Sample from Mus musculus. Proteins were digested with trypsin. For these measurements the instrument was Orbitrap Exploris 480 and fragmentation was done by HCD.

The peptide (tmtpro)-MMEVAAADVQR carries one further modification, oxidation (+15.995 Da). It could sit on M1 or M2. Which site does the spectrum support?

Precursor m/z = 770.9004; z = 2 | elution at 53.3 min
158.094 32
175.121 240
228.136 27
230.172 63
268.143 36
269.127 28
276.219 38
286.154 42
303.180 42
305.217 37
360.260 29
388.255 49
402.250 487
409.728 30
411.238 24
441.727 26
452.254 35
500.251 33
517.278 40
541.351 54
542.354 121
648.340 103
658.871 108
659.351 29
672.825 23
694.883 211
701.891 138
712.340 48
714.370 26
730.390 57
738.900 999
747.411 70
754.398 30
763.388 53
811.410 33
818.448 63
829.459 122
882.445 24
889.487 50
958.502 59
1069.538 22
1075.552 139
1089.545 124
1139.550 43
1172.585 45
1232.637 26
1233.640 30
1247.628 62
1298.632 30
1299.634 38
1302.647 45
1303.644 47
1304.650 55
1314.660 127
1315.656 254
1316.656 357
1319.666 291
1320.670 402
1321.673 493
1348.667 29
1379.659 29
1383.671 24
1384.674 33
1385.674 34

A modification at M1 accounts for b1 at 452.254 and y10 at 1089.545, whereas one at M2 does not. The site of modification is M1; the peptide is (tmtpro)-M(ox)MEVAAADVQR.

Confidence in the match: 99%
Fragment ions:
- y1-NH3, 158.094
- y1, 175.121
- y2-NH3, 286.154
- y2, 303.180
- cleaved tag, 305.217
- y3, 402.250
- b1, 452.254
- y4-NH3, 500.251
- y4, 517.278
- b3-CH4SO, 648.340
- y6, 659.351
- b3, 712.340
- y7, 730.390
- p-CH4SO^2+, 738.900
- b4-CH4SO, 747.411
- b4, 811.410
- b5-CH4SO, 818.448
- y8, 829.459
- b5, 882.445
- b6-CH4SO, 889.487
- y9, 958.502
- b8-CH4SO, 1075.552
- y10, 1089.545
- b8, 1139.550
- b10-H2O, 1348.667